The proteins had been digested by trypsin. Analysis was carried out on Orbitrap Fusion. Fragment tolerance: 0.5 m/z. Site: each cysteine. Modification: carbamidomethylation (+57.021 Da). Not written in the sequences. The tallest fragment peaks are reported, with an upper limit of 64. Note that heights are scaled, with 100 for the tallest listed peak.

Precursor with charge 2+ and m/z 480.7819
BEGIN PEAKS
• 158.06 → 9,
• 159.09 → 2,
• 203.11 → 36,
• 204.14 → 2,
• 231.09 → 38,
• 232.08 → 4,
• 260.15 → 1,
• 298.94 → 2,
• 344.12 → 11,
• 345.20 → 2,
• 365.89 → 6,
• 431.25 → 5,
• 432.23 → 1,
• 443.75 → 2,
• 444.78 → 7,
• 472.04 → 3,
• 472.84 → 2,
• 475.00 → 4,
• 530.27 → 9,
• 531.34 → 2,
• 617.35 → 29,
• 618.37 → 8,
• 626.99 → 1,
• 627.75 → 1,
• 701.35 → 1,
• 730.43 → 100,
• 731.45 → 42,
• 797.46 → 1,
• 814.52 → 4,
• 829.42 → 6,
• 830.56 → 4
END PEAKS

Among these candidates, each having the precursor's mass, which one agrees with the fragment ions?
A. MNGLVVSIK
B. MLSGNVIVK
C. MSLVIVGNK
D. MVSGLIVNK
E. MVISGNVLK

The answer is E, MVISGNVLK. Match counts for b and y ions: 4 for A, 2 for B, 4 for C, 6 for D and 12 for E.

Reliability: high
Assigned peaks:
mz,ion
730.43,y7
731.45,y7 iso1
231.09,b2
203.11,a2
617.35,y6
344.12,b3
530.27,y5
618.37,y6 iso1
829.42,y8
365.89,y7(2+)
431.25,b4
830.56,y8 iso1
814.52,b8
531.34,y5 iso1
260.15,y2
701.35,b7
432.23,b4 iso1